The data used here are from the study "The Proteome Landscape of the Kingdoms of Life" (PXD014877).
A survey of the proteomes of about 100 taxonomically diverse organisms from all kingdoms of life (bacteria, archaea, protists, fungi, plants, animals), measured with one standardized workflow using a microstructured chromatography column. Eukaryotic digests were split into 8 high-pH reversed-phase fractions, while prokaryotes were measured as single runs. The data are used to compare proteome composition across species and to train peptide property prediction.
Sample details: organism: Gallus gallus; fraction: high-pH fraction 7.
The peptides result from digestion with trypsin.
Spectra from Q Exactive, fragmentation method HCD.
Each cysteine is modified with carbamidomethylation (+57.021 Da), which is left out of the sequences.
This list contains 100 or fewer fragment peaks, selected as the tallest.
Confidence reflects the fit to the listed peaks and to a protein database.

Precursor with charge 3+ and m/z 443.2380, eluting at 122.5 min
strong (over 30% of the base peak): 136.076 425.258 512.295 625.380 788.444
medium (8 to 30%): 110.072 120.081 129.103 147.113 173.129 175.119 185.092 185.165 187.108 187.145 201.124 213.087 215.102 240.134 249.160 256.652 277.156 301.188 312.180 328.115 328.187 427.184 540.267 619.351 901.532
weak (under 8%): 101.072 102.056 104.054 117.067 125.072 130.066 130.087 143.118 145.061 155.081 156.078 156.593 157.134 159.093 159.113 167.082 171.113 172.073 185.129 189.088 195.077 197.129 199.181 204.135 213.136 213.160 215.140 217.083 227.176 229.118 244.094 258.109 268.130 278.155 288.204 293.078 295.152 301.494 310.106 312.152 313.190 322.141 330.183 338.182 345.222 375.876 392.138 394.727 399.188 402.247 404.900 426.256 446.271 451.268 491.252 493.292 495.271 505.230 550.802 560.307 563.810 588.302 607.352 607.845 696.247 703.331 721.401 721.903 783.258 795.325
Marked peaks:
512.295	y4
136.076	imm Y
625.380	y5
425.258	y3
788.444	y6
185.092	a2
175.119	y1
328.115	b3
213.087	b2
249.160	int. LY-CO
540.267	b5
187.108	int. DV-CO
427.184	b4
215.102	int. DV
312.180	y2
201.124	int. IS
110.072	imm H
277.156	int. LY
901.532	y7
328.187	int. DVL
256.652	y4^2+
185.165	int. VL-CO
173.129	int. IS-CO
394.727	y6^2+
703.331	b6
588.302	int. PDVLY
313.190	y5^2+
451.268	y7^2+
399.188	a4
295.152	y2-NH3
213.160	int. VL
495.271	y4-NH3
404.900	y10^3+
195.077	b2-H2O
491.252	int. DVLY
338.182	int. SLH
156.593	y2^2+
213.136	y3^2+
310.106	b3-H2O
Assignment: DPDVLYISLHR, 99%
Elemental formula: C60H94N16O18
Calculated monoisotopic mass: 1326.6932 Da
Share of listed intensity explained: 69%
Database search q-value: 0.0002
Measured neutral mass: 1326.692 Da